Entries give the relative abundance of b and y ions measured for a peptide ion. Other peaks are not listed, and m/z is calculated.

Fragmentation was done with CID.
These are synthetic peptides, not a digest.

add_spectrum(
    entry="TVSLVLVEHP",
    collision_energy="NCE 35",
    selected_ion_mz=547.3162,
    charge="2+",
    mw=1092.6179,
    data={201.123: (19, "b2"), 253.130: (8, "y2"), 288.155: (3, "b3"), 347.200: (1, "y6^2"), 382.172: (15, "y3"), 401.239: (5, "b4"), 403.742: (1, "y7^2"), 447.258: (4, "y8^2"), 481.241: (60, "y4"), 489.785: (29, "b9^2"), 500.308: (20, "b5"), 594.325: (42, "y5"), 613.392: (25, "b6"), 693.393: (26, "y6"), 712.460: (10, "b7"), 806.477: (6, "y7"), 841.503: (7, "b8"), 893.509: (100, "y8"), 978.562: (62, "b9"), 992.578: (1, "y9")}
)

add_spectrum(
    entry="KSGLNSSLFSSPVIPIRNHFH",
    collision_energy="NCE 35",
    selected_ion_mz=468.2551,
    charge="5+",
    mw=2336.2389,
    data={147.406: (1, "y3^3"), 152.076: (1, "y2^2"), 156.077: (3, "y1"), 185.421: (1, "y4^3"), 216.134: (1, "b2"), 220.606: (1, "y3^2"), 250.645: (2, "b5^2"), 273.156: (1, "b3"), 275.149: (1, "y6^3"), 277.627: (1, "y4^2"), 294.161: (4, "b6^2"), 303.145: (1, "y2"), 307.500: (12, "y7^3"), 337.677: (10, "b7^2"), 345.195: (8, "y8^3"), 355.678: (2, "y5^2"), 378.217: (1, "y9^3"), 386.240: (7, "b4"), 394.219: (13, "b8^2"), 410.568: (100, "y10^3"), 412.220: (3, "y6^2"), 439.579: (10, "y11^3"), 440.204: (7, "y3"), 460.746: (69, "y7^2"), 468.590: (1, "y12^3"), 500.283: (5, "b5"), 517.288: (58, "y8^2"), 517.612: (58, "y13^3"), 554.247: (3, "y4"), 555.307: (53, "y14^3"), 566.822: (9, "y9^2"), 584.318: (9, "y15^3"), 587.315: (6, "b6"), 595.340: (4, "b17^3"), 603.312: (4, "b12^2"), 613.328: (10, "y16^3"), 615.349: (31, "y10^2"), 633.355: (1, "b18^3"), 651.343: (2, "y17^3"), 652.846: (22, "b13^2"), 658.865: (13, "y11^2"), 674.347: (9, "b7"), 689.037: (1, "y18^3"), 702.381: (12, "y12^2"), 709.388: (2, "b14^2"), 710.348: (1, "y5"), 757.914: (1, "b15^2"), 775.915: (4, "y13^2"), 787.431: (5, "b8"), 814.456: (1, "b16^2"), 823.432: (1, "y6"), 832.457: (1, "y14^2"), 892.507: (1, "b17^2"), 919.489: (1, "y16^2"), 920.485: (1, "y7"), 934.499: (1, "b9"), 1021.531: (1, "b10"), 1033.052: (1, "y18^2"), 1033.569: (1, "y8"), 1091.592: (1, "b20^2"), 1108.563: (1, "b11"), 1205.616: (1, "b12"), 1304.684: (1, "b13")}
)

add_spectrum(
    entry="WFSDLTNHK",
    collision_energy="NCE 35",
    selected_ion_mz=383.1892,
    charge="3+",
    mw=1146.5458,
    data={147.113: (3, "y1"), 250.135: (7, "y4^2"), 284.172: (4, "y2"), 306.677: (100, "y5^2"), 334.155: (7, "b2"), 364.190: (3, "y6^2"), 398.215: (10, "y3"), 407.706: (44, "y7^2"), 421.187: (1, "b3"), 481.241: (67, "y8^2"), 499.262: (13, "y4"), 501.227: (15, "b8^2"), 536.214: (9, "b4"), 612.346: (1, "y5"), 649.298: (1, "b5"), 727.373: (1, "y6"), 750.346: (1, "b6"), 814.405: (1, "y7"), 864.389: (1, "b7")}
)

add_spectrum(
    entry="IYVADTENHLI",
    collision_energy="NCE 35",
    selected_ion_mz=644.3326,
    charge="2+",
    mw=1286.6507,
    data={245.186: (2, "y2"), 277.155: (61, "b2"), 313.169: (1, "y5^2"), 376.223: (30, "b3"), 382.245: (3, "y3"), 421.206: (1, "y7^2"), 447.260: (12, "b4"), 496.288: (9, "y4"), 506.259: (14, "y9^2"), 522.243: (20, "b9^2"), 562.287: (12, "b5"), 578.785: (31, "b10^2"), 587.791: (21, "y10^2"), 625.330: (11, "y5"), 663.335: (4, "b6"), 726.378: (22, "y6"), 792.377: (5, "b7"), 841.405: (44, "y7"), 906.420: (2, "b8"), 912.442: (84, "y8"), 1011.511: (100, "y9"), 1043.479: (7, "b9"), 1156.563: (4, "b10"), 1174.574: (5, "y10")}
)

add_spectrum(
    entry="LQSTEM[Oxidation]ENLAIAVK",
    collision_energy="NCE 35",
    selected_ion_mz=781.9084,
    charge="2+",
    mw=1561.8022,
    data={242.150: (13, "b2"), 246.181: (3, "y2"), 317.218: (31, "y3"), 329.182: (6, "b3"), 429.258: (1, "y8^2"), 430.230: (17, "b4"), 430.302: (17, "y4"), 501.340: (16, "y5"), 502.776: (1, "y9^2"), 559.272: (5, "b5"), 567.297: (8, "y10^2"), 614.424: (6, "y6"), 617.821: (2, "y11^2"), 661.337: (29, "y12^2"), 706.308: (5, "b6"), 725.366: (13, "y13^2"), 728.466: (17, "y7"), 835.350: (4, "b7"), 857.509: (17, "y8"), 949.393: (4, "b8"), 1004.544: (34, "y9"), 1062.477: (8, "b9"), 1133.514: (35, "b10"), 1133.587: (35, "y10"), 1234.635: (20, "y11"), 1246.598: (32, "b11"), 1317.635: (8, "b12"), 1321.667: (100, "y12"), 1416.704: (11, "b13"), 1449.725: (1, "y13")}
)

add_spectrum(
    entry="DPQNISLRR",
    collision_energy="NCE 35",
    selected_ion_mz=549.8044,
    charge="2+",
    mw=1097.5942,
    data={175.119: (1, "y1"), 213.087: (1, "b2"), 266.172: (1, "y4^2"), 331.220: (1, "y2"), 341.146: (1, "b3"), 379.735: (1, "y6^2"), 443.764: (1, "y7^2"), 444.304: (1, "y3"), 455.188: (1, "b4"), 462.749: (1, "b8^2"), 492.291: (100, "y8^2"), 531.336: (1, "y4"), 568.273: (1, "b5"), 644.420: (1, "y5"), 655.305: (1, "b6"), 758.463: (1, "y6"), 768.389: (1, "b7"), 886.522: (1, "y7"), 924.490: (1, "b8"), 983.574: (1, "y8")}
)

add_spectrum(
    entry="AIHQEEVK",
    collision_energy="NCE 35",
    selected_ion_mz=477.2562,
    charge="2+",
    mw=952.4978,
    data={147.113: (3, "y1"), 185.128: (3, "b2"), 225.627: (2, "b4^2"), 246.181: (24, "y2"), 322.187: (14, "b3"), 354.669: (5, "b6^2"), 375.224: (8, "y3"), 385.196: (100, "y6^2"), 404.203: (3, "b7^2"), 441.738: (14, "y7^2"), 504.266: (10, "y4"), 579.289: (48, "b5"), 632.325: (21, "y5"), 708.331: (34, "b6"), 769.384: (14, "y6"), 807.400: (15, "b7")}
)

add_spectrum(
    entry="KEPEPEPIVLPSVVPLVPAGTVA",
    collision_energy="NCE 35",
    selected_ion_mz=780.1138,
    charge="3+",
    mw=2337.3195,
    data={258.145: (1, "b2"), 290.171: (1, "y3"), 291.150: (1, "b5^2"), 347.193: (2, "y4"), 355.198: (2, "b3"), 404.198: (2, "b7^2"), 418.230: (1, "y5"), 460.740: (3, "b8^2"), 484.240: (3, "b4"), 510.274: (12, "b9^2"), 515.282: (16, "y6"), 566.816: (18, "b10^2"), 581.293: (2, "b5"), 614.351: (9, "y7"), 615.342: (11, "b11^2"), 658.858: (9, "b12^2"), 708.393: (28, "b13^2"), 710.336: (7, "b6"), 757.927: (100, "b14^2"), 806.453: (9, "b15^2"), 807.388: (4, "b7"), 824.488: (16, "y9"), 862.995: (7, "b16^2"), 912.529: (54, "b17^2"), 920.472: (5, "b8"), 923.556: (6, "y10"), 996.574: (11, "b19^2"), 1019.541: (14, "b9"), 1022.624: (2, "y11"), 1025.085: (6, "b20^2"), 1075.609: (44, "b21^2"), 1109.656: (1, "y12"), 1125.143: (5, "b22^2"), 1132.625: (11, "b10"), 1206.709: (3, "y13"), 1229.678: (2, "b11"), 1316.710: (2, "b12"), 1319.793: (5, "y14"), 1415.778: (1, "b13"), 1418.862: (1, "y15"), 1514.846: (1, "b14"), 1628.999: (1, "y17"), 1724.983: (1, "b16")}
)